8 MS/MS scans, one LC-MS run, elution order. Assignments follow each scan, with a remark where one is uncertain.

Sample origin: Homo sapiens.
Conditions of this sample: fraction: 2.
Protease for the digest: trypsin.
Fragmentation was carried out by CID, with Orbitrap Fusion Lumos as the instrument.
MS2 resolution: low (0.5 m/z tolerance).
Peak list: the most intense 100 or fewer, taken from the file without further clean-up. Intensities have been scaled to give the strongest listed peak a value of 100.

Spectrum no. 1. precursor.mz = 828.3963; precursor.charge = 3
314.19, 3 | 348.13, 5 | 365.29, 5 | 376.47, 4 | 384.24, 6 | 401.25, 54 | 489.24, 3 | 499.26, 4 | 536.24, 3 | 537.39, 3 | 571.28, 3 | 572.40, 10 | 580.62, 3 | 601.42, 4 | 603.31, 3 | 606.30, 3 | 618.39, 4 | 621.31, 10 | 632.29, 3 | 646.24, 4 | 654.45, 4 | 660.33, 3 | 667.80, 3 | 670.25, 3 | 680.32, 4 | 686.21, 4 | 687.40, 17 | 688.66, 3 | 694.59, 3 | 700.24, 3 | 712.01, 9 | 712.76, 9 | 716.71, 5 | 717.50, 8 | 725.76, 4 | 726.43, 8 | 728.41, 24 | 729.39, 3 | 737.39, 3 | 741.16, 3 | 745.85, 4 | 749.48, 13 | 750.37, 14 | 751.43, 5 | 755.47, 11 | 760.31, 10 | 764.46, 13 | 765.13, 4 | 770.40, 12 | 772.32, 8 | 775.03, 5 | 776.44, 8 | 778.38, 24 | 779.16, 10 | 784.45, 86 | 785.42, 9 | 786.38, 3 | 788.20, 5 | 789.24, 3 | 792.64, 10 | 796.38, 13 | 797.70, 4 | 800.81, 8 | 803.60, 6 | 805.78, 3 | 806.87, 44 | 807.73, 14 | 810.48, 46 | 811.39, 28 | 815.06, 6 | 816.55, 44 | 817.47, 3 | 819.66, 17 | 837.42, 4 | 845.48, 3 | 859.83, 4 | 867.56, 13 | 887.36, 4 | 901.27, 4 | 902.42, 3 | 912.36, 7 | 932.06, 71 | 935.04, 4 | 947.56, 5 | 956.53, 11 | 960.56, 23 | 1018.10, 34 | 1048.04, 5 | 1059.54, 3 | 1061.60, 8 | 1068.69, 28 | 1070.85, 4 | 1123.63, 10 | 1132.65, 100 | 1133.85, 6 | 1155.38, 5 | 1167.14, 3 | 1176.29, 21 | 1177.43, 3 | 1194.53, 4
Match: [+229.1629]-NEVN[+0.9840]GTSEDIK[+229.1629]SEGDTQSN [fairly confident]
Modifications: a TMT 6/10/11-plex tag on the N-terminus, deamidation on N4 and a TMT 6/10/11-plex tag on K11; Calculated mass: 2482.1713 Da
Ions assigned:
1132.65 b17²⁺
932.06 b13²⁺
1018.10 b15²⁺
1068.69 b16²⁺
960.56 b14²⁺
1176.29 b18²⁺ or b9
687.40 b4
819.66 y13²⁺
750.37 y7
867.56 b12²⁺
956.53 y16²⁺
572.40 b3
621.31 y6
1123.63 b17-H2O²⁺
712.01 y11²⁺
726.43 b5-H2O
776.44 y12²⁺
1061.60 b8 or y18-H2O²⁺
751.43 y7 13C
348.13 y3
1194.53 y9
654.45 y10²⁺
845.48 b6

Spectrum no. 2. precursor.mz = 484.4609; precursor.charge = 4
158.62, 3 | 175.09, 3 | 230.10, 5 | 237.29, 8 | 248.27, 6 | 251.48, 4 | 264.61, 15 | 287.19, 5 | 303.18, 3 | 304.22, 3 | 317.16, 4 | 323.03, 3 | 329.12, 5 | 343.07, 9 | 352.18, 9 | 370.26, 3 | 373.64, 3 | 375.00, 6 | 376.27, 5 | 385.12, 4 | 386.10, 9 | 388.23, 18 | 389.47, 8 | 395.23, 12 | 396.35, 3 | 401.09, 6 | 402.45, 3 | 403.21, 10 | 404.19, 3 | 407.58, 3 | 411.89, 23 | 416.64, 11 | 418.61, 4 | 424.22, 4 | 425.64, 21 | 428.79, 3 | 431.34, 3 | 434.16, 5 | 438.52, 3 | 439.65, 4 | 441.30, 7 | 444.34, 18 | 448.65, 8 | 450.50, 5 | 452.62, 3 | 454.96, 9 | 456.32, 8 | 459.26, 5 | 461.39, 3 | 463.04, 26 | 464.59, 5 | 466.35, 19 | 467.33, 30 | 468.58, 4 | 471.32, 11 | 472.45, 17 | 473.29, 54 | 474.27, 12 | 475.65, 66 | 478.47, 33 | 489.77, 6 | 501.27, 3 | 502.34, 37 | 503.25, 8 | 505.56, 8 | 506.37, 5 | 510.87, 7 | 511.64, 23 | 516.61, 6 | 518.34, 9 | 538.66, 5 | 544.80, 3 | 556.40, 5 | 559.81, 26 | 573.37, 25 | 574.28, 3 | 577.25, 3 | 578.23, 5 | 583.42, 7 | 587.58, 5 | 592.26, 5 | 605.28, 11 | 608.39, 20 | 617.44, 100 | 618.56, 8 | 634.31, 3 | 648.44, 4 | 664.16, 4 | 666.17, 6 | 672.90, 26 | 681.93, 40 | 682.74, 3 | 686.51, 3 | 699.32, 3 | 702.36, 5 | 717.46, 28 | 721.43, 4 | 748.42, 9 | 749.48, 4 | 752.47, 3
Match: not identified

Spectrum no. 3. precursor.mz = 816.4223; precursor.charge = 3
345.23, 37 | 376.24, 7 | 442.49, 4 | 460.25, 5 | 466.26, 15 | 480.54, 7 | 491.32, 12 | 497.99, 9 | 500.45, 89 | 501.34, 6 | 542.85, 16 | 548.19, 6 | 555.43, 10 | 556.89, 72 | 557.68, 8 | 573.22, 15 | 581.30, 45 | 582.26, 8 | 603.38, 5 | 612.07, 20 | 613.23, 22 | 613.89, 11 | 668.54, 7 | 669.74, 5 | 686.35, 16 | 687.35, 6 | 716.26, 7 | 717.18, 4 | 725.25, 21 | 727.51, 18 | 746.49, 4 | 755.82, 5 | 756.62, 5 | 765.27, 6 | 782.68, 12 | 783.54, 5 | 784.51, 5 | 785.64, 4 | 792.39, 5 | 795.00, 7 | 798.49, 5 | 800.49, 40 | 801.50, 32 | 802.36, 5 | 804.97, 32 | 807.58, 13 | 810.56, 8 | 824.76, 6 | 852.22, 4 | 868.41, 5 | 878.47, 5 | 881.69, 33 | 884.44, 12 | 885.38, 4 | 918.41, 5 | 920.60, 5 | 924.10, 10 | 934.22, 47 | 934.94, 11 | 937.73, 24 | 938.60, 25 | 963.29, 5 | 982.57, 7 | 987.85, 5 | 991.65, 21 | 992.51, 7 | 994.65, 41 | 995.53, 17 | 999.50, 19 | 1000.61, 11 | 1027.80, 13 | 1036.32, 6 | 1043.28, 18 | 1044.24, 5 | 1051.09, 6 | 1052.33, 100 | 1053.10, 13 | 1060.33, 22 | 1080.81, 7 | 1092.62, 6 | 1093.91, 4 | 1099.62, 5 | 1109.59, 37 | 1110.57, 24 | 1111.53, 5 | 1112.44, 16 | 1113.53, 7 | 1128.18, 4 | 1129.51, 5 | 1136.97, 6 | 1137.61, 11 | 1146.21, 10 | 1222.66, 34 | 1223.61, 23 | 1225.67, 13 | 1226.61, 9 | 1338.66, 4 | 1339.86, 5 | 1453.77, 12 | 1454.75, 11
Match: [+229.1629]-VHN[+0.9840]GMDDLILDGHNILDGLR [confident]
Modifications: a TMT 6/10/11-plex tag on the N-terminus and deamidation on N3; Calculated mass: 2446.2477 Da
Ions assigned:
1052.33 b17²⁺
500.45 b7²⁺
556.89 b8²⁺
934.22 y17²⁺
581.30 b3
994.65 y9 or b16²⁺
800.49 y7
345.23 y3
1109.59 y10
1222.66 y11
881.69 b14²⁺
1110.57 y10 13C
1223.61 y11 13C
1060.33 y19²⁺
991.65 y18²⁺
725.25 y13²⁺
612.07 y11²⁺
999.50 b7
1043.28 b17-H2O²⁺
727.51 b11²⁺
686.35 y6
1112.44 b8
466.26 b2
573.22 y5
1225.67 b9
1453.77 b11
884.44 b6
782.68 y14²⁺
1454.75 b11 13C
1000.61 b7 13C
555.43 y10²⁺
497.99 y9²⁺
1226.61 b9 13C
810.56 precursor-H2O³⁺
582.26 b3 13C
1113.53 b8 13C
687.35 y6 13C
460.25 y4
755.82 b12²⁺
885.38 b6 13C
1338.66 b10

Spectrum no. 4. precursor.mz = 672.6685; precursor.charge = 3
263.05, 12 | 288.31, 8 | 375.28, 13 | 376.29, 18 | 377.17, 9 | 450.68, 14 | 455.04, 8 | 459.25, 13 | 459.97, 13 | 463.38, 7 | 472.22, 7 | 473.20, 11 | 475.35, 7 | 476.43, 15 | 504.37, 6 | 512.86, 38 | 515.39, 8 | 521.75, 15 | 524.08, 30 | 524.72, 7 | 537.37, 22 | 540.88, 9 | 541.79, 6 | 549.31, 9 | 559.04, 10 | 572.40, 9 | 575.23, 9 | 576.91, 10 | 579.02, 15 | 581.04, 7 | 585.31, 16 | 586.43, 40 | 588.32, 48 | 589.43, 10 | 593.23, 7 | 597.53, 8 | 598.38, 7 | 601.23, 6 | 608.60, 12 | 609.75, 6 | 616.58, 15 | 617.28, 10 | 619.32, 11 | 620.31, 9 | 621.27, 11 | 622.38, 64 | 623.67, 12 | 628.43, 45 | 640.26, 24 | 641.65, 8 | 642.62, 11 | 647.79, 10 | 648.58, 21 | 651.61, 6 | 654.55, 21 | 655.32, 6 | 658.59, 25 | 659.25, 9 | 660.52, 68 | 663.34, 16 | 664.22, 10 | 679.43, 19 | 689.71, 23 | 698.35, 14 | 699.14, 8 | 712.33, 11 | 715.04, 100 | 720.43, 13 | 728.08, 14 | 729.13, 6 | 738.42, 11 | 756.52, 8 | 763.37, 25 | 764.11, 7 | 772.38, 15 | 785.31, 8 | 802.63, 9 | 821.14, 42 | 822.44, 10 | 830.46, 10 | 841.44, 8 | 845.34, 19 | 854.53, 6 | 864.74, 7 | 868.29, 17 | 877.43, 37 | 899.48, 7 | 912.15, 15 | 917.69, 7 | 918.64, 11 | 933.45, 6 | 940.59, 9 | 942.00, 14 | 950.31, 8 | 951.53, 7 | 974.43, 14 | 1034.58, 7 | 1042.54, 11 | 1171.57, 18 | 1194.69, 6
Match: [+229.1629]-VWGNVGTVEWADPIED [fairly confident]
Modifications: a TMT 6/10/11-plex tag on the N-terminus; Calculated mass: 2014.9839 Da
Ions assigned:
715.04 b11²⁺
588.32 y5
821.14 b13²⁺
586.43 b9²⁺
512.86 b8-H2O²⁺
877.43 b14²⁺
679.43 b10²⁺
845.34 y7
376.29 y3
1171.57 b9
772.38 b12²⁺
521.75 b8²⁺
942.00 b15²⁺
974.43 y8
263.05 y2
473.20 y4
1042.54 b8
589.43 y5 13C
572.40 b3
659.25 y6
515.39 b2
785.31 b5

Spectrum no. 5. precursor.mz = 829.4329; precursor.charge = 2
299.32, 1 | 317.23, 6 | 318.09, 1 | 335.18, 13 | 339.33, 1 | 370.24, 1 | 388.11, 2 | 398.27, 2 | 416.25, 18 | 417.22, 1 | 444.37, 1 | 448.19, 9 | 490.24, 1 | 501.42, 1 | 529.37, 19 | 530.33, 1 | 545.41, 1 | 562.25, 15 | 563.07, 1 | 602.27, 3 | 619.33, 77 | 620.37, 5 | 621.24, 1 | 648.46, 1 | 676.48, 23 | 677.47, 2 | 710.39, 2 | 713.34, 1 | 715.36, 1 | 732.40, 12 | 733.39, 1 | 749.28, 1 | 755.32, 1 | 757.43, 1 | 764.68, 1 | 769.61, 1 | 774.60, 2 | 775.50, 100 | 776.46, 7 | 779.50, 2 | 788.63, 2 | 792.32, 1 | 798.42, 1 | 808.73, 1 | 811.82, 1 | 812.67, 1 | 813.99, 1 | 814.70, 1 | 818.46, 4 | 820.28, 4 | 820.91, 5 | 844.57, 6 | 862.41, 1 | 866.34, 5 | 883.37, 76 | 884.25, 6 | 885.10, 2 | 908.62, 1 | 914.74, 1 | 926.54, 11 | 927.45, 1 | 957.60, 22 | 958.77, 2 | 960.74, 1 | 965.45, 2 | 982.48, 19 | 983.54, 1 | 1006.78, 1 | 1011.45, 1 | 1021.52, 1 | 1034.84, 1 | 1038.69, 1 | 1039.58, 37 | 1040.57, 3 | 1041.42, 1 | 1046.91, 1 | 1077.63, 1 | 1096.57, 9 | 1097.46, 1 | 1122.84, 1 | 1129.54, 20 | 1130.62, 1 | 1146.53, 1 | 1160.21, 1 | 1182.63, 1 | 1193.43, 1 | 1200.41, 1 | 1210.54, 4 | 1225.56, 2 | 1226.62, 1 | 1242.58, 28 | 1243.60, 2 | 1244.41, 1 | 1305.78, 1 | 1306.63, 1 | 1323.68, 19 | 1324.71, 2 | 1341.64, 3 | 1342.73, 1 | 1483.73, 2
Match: [+229.1629]-SVLFVC[+47.9847]LGNIC[+57.0215]R [fairly confident]
Modifications: a TMT 6/10/11-plex tag on the N-terminus, trioxidation on C6 and carbamidomethylation on C11; Calculated mass: 1656.8530 Da
Ions assigned:
775.50 b5
619.33 y5
883.37 y7
1039.58 b7
1242.58 y10
676.48 b4
1129.54 y9
1323.68 b10
529.37 b3
982.48 y8
416.25 b2
562.25 y4
335.18 y2
732.40 y6
926.54 b6
448.19 y3
1096.57 b8
776.46 b5 13C
884.25 y7 13C
317.23 b1
866.34 y7-NH3
620.37 y5 13C
1210.54 b9
1341.64 y11
602.27 y5-NH3
1040.57 b7 13C
677.47 b4 13C
1483.73 b11
1225.56 y10-NH3
1243.60 y10 13C
983.54 y8 13C
1130.62 y9 13C
927.45 b6 13C
733.39 y6 13C
530.33 b3 13C
1226.62 y10-NH3 13C
1342.73 y11 13C
563.07 y4 13C
417.22 b2 13C
1097.46 b8 13C

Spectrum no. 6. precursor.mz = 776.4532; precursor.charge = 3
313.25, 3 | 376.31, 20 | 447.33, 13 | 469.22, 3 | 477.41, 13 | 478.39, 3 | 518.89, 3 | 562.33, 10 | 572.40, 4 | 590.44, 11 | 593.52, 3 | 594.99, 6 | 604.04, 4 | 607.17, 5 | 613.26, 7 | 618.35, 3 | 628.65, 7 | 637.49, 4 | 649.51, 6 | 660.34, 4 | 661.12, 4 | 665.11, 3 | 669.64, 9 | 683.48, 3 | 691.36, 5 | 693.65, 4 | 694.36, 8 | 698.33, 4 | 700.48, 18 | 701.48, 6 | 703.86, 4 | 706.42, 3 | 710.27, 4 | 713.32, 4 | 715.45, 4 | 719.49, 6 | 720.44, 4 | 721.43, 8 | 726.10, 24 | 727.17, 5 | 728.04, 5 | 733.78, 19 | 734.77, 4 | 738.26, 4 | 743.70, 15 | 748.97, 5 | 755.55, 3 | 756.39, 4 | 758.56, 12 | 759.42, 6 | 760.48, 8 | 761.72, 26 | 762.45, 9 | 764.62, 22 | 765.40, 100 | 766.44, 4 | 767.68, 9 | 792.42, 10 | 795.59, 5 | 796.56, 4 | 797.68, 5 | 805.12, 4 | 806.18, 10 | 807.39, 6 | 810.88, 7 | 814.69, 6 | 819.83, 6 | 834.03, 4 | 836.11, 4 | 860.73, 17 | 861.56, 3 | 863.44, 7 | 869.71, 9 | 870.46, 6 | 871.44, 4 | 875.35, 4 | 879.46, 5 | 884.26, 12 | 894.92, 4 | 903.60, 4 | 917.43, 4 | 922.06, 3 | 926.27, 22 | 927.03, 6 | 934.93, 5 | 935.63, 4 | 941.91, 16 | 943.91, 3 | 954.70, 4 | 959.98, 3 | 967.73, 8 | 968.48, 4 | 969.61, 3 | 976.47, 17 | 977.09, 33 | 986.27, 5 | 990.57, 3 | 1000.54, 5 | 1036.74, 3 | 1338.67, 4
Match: [+229.1629]-K[+229.1629]AGC[+47.9847]AVTSLLASELTK[+229.1629] [fairly confident]
Modifications: a TMT 6/10/11-plex tag on the N-terminus, a TMT 6/10/11-plex tag on K1, trioxidation on C4 and a TMT 6/10/11-plex tag on K16; Calculated mass: 2326.3386 Da
Ions assigned:
761.72 b11²⁺
726.10 b10²⁺
926.27 b14²⁺
376.31 y1
976.47 b15²⁺
860.73 b13-H2O²⁺
477.41 y2
590.44 y3
869.71 b13²⁺
669.64 b9²⁺
719.49 y4
715.45 b3
1036.74 b6
478.39 y2 13C
990.57 y7

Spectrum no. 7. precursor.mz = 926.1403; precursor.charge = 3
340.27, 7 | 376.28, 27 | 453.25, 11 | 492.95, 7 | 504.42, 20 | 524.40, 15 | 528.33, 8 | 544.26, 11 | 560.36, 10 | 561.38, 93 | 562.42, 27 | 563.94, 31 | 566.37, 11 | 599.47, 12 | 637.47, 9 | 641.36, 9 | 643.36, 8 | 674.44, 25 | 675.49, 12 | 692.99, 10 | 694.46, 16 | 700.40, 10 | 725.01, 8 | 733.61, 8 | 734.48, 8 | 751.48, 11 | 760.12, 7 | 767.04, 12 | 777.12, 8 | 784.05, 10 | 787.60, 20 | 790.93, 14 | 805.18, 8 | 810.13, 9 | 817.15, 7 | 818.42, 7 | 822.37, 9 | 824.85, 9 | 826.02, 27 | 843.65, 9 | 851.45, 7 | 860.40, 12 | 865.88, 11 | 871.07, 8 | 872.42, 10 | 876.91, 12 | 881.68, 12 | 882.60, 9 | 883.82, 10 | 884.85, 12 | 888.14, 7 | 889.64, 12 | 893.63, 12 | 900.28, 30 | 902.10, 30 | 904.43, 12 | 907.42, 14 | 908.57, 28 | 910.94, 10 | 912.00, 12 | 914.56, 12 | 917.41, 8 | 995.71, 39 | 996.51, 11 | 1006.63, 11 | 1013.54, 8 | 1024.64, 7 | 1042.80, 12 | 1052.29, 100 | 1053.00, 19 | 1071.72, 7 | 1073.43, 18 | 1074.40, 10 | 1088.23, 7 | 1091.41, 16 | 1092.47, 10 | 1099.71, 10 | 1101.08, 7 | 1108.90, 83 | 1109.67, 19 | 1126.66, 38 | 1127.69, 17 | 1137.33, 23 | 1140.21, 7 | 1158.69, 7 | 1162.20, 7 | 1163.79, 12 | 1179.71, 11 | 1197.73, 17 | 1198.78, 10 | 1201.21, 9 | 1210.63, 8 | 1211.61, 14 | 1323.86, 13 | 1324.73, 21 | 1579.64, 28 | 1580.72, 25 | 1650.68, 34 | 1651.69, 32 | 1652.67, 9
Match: [+229.1629]-TNT[+79.9663]FC[+57.0215]GTPDYIAPEILLGQK[+229.1629] [tentative]; alternatively [+229.1629]-TNTFC[+57.0215]GT[+79.9663]PDYIAPEILLGQK[+229.1629] [doubtful]; alternatively [+229.1629]-T[+79.9663]NTFC[+57.0215]GTPDYIAPEILLGQK[+229.1629] [doubtful]
The doubt is over which residue is modified.
Ions assigned, assuming the first:
1052.29 b16²⁺
561.38 y3
1108.90 b17²⁺
995.71 b15²⁺
1126.66 y8
1650.68 b12
1651.69 b12 13C
563.94 y8²⁺
1579.64 b11
826.02 b12²⁺
562.42 y3 13C
376.28 y1
1580.72 b11 13C
674.44 y4
1137.33 b18²⁺
787.60 y5
504.42 y2
1073.43 b7-H2O
1197.73 y9
1127.69 y8 13C
1091.41 b7
893.63 precursor-H3PO4³⁺
599.47 y9²⁺
675.49 y4 13C
1179.71 y9-H2O
1198.78 y9 13C
1092.47 b7 13C
1099.71 b17-H2O²⁺
1201.21 b19²⁺
843.65 y13²⁺
528.33 b3-H3PO4
777.12 b12-H3PO4²⁺
725.01 b10-H2O²⁺
1088.23 b18-H3PO4²⁺

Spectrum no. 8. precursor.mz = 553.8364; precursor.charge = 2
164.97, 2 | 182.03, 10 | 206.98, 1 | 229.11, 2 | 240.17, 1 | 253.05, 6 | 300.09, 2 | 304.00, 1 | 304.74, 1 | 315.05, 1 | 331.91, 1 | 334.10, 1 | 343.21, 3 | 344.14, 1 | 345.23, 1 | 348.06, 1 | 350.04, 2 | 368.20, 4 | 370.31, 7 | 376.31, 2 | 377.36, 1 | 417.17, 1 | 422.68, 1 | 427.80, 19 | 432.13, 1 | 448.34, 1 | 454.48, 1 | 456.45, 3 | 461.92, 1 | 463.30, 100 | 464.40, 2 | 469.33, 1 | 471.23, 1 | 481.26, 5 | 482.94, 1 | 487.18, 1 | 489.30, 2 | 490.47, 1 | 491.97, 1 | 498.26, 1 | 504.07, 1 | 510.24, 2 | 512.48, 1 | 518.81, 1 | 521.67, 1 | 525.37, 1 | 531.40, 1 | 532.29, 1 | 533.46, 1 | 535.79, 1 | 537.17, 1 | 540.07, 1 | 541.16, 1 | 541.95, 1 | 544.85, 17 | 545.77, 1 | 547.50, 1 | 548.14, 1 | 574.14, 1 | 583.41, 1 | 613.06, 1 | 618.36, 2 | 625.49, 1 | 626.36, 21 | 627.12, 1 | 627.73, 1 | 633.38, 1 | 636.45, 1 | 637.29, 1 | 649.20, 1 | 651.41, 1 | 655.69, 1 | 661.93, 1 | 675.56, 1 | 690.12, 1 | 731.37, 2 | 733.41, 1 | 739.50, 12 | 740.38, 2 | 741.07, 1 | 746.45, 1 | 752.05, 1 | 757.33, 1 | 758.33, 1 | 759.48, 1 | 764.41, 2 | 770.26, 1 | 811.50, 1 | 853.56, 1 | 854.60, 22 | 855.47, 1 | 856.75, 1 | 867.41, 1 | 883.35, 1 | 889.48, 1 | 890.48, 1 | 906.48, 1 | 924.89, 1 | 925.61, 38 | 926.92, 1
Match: [+229.1629]-ILGLLDAY [confident]
Modifications: a TMT 6/10/11-plex tag on the N-terminus; Calculated mass: 1105.6586 Da
Ions assigned:
925.61 b7
854.60 b6
626.36 b4
544.85 precursor-H2O²⁺
739.50 b5
182.03 y1
253.05 y2
481.26 y4
368.20 y3
343.21 b1
456.45 b2
350.04 y3-H2O
764.41 y7
740.38 b5 13C
855.47 b6 13C